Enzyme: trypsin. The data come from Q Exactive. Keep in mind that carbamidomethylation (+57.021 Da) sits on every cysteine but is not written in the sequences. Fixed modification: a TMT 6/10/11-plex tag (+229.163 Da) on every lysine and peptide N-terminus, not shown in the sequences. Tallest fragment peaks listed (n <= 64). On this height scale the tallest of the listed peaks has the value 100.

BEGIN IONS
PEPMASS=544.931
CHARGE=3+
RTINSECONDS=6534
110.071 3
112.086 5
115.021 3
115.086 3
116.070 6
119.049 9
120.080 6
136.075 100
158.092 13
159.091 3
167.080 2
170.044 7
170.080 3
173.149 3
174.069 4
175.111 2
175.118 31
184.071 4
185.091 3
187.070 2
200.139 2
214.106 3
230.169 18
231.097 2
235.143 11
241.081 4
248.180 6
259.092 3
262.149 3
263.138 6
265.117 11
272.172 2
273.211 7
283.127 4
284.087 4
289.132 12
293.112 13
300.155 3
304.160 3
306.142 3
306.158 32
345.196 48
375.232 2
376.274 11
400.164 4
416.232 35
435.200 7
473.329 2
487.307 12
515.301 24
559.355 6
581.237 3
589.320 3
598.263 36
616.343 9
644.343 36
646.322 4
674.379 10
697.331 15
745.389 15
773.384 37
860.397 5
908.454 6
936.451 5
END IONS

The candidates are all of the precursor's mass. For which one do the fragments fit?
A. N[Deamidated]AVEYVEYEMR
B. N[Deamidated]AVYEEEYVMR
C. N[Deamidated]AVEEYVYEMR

C
b and y ions that find a matching peak: 8 for A, 7 for B and 12 for C.

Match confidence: 0.99
Peak assignments: imm R-NH3 (112.086) | imm Y (136.075) | y1-NH3 (158.092) | y1 (175.118) | intact tag (230.169) | int EE-CO (231.097) | int YV-CO (235.143) | int EE-H2O (241.081) | int EE (259.092) | int YV (263.138) | int EY-CO (265.117) | y2-NH3 (289.132) | int EY (293.112) | int AVE (300.155) | y2 (306.158) | b1 (345.196) | b2 (416.232) | y3 (435.200) | a3 (487.307) | b3 (515.301) | y4-NH3 (581.237) | y4 (598.263) | b4 (644.343) | y5 (697.331) | a5 (745.389) | b5 (773.384) | y6 (860.397) | a6 (908.454) | b6 (936.451)